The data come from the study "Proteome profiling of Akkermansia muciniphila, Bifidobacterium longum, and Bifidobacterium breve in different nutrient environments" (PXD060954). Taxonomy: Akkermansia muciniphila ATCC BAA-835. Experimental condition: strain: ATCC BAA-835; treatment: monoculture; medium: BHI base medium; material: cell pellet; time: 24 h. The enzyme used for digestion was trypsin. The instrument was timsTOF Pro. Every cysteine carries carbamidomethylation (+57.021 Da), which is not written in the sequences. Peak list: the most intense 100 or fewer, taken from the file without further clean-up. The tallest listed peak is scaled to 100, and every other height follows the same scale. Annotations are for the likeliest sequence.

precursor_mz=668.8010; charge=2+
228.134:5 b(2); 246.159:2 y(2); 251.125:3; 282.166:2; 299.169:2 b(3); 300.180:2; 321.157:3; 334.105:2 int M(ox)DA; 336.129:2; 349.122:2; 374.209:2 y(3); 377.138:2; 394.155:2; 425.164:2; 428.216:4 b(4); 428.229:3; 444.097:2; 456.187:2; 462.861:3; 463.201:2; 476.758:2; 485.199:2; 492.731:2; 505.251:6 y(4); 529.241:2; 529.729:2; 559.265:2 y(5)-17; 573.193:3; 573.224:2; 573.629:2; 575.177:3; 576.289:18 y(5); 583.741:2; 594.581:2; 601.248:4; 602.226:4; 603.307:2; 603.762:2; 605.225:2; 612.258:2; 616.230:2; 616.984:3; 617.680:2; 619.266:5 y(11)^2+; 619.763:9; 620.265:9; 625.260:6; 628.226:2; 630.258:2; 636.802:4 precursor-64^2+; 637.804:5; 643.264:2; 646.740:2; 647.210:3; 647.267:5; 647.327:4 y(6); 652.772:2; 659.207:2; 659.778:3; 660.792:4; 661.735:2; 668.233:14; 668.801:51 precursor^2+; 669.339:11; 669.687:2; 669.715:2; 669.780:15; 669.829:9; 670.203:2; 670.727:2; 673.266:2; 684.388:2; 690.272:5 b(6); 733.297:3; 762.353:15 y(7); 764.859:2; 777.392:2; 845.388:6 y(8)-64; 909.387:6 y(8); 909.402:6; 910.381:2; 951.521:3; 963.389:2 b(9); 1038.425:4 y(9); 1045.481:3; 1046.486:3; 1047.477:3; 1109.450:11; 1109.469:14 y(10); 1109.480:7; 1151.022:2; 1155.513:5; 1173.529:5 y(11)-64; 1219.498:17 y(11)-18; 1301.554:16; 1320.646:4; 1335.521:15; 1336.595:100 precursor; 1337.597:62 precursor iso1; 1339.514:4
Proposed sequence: VQAEM(ox)DAAMQAR (prob. 99%)
Monoisotopic mass: 1335.5911 Da
Bond coverage: 10 of 11
Organism: Akkermansia muciniphila
Precursor neutral mass: 1335.587 Da
Order not fixed by the main ion series: A11-R12